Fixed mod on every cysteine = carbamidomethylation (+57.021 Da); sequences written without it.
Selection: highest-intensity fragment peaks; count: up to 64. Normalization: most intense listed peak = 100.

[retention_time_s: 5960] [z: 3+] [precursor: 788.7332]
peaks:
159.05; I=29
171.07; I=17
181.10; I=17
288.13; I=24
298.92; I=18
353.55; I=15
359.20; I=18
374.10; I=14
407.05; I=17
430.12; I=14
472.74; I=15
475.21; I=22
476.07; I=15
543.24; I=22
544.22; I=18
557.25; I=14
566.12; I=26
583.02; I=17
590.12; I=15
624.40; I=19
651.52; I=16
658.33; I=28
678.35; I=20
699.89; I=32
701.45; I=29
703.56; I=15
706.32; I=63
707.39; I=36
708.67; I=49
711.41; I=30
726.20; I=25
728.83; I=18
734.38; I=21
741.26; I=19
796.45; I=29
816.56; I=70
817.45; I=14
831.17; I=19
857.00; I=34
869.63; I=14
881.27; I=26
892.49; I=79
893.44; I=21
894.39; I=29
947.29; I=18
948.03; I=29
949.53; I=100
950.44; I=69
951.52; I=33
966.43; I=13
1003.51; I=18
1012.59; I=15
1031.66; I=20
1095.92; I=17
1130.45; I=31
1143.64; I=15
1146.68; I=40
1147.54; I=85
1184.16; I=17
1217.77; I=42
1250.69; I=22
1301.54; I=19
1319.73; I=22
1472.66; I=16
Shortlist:
  RGESIYWGPTADSQDTVAAVLK	almost certain
Elemental formula: C104H162N28O35
Theoretical neutral mass: 2363.1757 Da
Precursor mass error: +0.9 ppm
Matched intensity: 50%
Bonds covered: 11 of 21
Order taken from the database: R1-S4, P9-T10, S13-Q14, T16-A19, V20-K22
Assigned peaks: 359.20 [y3] | 701.45 [y7] | 816.56 [y8] | 1031.66 [y10] | 1146.68 [y11] | 1217.77 [y12] | 708.67 [y14^2+] | 430.12 [b4] | 543.24 [b5] | 706.32 [b6] | 892.49 [b7] | 949.53 [b8] | 475.21 [b8^2+] | 1147.54 [b10] | 1003.51 [b19^2+] | 658.33 [b12-H2O^2+] | 159.05 [imm W] | 707.39 [b6 iso1] | 817.45 [y8 iso1] | 893.44 [b7 iso1] | 950.44 [b8 iso1]

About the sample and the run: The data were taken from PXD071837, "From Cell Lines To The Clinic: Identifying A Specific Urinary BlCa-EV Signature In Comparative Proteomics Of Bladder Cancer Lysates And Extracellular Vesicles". Sample from Homo sapiens. Enzyme used for proteolysis: trypsin. Note that the data were acquired on Orbitrap Eclipse with HCD fragmentation. Fragment tolerance: 0.5 m/z.